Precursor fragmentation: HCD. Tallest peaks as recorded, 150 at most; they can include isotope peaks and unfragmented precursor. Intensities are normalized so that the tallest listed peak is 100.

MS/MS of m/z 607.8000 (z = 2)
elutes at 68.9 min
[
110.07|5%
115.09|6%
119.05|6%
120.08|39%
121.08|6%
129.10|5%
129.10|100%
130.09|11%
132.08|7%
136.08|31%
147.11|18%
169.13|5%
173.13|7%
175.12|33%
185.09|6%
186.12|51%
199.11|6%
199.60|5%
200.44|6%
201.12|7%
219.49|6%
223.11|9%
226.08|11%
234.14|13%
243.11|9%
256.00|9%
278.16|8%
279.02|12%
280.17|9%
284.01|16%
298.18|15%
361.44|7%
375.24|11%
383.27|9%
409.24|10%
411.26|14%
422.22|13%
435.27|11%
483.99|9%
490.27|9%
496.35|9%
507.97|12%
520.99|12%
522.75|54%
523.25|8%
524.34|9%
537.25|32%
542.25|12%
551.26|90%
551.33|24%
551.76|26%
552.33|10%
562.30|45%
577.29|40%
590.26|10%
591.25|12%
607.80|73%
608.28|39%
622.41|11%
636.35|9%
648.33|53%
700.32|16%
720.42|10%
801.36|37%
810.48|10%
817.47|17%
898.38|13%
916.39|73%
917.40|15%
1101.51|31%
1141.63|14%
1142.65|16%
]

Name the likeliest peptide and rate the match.
1) IGKDTYDSTSK	almost certain

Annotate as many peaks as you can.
[(129.10, "y_1-H2O"), (130.09, "y_1-NH3"), (136.08, "immonium Y"), (147.11, "y_1"), (234.14, "y_2"), (422.22, "y_4"), (522.75, "y_9++"), (523.25, "y_9++ isotope"), (537.25, "y_5"), (542.25, "y_10-H2O++"), (551.26, "y_10++"), (551.76, "y_10++ isotope"), (607.80, "precursor++"), (700.32, "y_6"), (801.36, "y_7"), (898.38, "y_8-H2O"), (916.39, "y_8"), (917.40, "y_8 isotope"), (1101.51, "y_10")]